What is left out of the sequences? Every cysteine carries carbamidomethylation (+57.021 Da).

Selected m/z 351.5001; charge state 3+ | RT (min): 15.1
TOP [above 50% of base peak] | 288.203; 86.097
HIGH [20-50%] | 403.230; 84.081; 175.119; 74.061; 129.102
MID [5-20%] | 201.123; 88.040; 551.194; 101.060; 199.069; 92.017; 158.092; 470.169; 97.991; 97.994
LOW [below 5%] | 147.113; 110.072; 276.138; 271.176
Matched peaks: 175.119 y1, 288.203 y2, 403.230 y3, 276.138 b2, 551.194 b4, 158.092 y1-NH3, 271.176 y2-NH3, 84.081 immonium K-NH3, 86.097 immonium L/I, 88.040 immonium D
Proposed peptide: M(ox)KCDVDIR - 99%
Modified residues: oxidation on M1 | Error: -0.6 ppm | Intensity explained: 71% | Stretches of unproven order: M1-K2, C3-D4

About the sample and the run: Organism(s): Homo sapiens. Proteins were subjected to digestion with trypsin. The spectra were recorded on Q Exactive.